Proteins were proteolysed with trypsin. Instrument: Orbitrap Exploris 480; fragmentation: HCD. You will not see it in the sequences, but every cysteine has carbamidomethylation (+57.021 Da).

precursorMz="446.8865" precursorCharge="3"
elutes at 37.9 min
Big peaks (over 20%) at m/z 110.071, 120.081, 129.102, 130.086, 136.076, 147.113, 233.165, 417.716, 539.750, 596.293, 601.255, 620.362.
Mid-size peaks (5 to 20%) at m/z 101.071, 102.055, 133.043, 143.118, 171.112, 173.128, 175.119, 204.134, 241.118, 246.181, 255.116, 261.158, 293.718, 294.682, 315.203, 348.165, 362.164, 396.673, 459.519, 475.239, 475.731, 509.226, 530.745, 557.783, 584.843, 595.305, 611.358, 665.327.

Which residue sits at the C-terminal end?
Arginine, R.

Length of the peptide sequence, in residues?
Peptide length = 10 residues.

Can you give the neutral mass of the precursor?
1337.638 Da, calculated as (m/z − 1.00728) × 3.

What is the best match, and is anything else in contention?
  FIEDMDEKRR, 0.99

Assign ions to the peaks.
| m/z | ion |
|---|---|
| 539.750 | y8++ |
| 120.081 | imm. F |
| 233.165 | a2+ |
| 596.293 | y9++ |
| 417.716 | y6++ |
| 530.745 | y8-H2O++ |
| 175.119 | y1+ |
| 294.682 | y4++ |
| 261.158 | b2+ |
| 102.055 | imm. E |

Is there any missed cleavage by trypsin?
2 (after K8 and R9).

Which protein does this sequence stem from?
Pyridoxamine 5'-phosphate oxidase family protein (DWZ95_07805, A0A415NB87, Bacteroides intestinalis), residues 103 to 112; the same sequence is also encoded elsewhere (other genes: 3).

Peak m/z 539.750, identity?
m/z: 539.750 | Ion: y8++ | Description: the last 8 residues (EDMDEKRR), charge 2+